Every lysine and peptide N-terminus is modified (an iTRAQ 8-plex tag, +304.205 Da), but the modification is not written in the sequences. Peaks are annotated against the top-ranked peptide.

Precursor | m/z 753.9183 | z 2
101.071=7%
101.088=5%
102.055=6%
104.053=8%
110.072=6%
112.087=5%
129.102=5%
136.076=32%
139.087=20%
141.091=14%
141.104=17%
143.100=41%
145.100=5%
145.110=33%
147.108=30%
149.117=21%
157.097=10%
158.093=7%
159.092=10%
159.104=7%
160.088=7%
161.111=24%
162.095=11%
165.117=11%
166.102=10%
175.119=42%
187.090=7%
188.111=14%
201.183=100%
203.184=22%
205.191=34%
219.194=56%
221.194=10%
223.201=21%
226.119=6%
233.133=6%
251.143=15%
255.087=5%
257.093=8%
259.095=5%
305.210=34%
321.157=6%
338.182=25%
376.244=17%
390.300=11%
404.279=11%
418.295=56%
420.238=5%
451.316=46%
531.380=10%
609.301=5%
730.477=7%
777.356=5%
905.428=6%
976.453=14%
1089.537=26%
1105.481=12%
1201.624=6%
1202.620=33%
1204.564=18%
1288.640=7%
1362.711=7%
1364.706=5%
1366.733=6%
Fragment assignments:
175.119	y1 +R
338.182	y2 +Y
777.356	y5 +YFE
976.453	y7 +AQ
1089.537	y8 +L
418.295	b1 +L
531.380	b2 +L
730.477	b4 +AQ
158.093	y1-NH3
321.157	y2-NH3
390.300	a1
101.071	immonium Q
102.055	immonium E
112.087	immonium R-NH3
136.076	immonium Y
305.210	whole tag
Suggested sequence: LLAQYFEYR
Match confidence: very high, 99%
PTMs: only the fixed ones; Calculated mass: 1505.8185 Da; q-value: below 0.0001; Organism: Acanthochromis polyacanthus; Order not fixed by the main ion series: A3-Q4, Y5-E7

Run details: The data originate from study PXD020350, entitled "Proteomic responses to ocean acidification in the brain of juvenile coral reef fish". Species of origin: Acanthochromis polyacanthus. The study examines how elevated CO2 (short-term, long-term developmental and inter-generational exposure) affects the brain proteome of 5-week-old juvenile spiny damselfish whose parents were either behaviourally sensitive or tolerant to elevated CO2. Pools of three brains per treatment and parental phenotype were labelled with iTRAQ 8-plex, giving two experiments (two family lines) each mixing four CO2 treatments for two parental phenotypes. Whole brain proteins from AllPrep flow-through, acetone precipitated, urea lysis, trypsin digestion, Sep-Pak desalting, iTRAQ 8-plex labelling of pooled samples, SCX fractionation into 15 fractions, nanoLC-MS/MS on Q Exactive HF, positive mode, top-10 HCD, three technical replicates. The sample: material: whole brain; time: juvenile, 5 weeks old; extract: protein, tryptic peptides, SCX fractionated; mixed channels: control and elevated CO2 (short-term, long-term, inter-generational) for sensitive and tolerant parental phenotypes. The proteins had been digested by trypsin. Acquired on Q Exactive HF.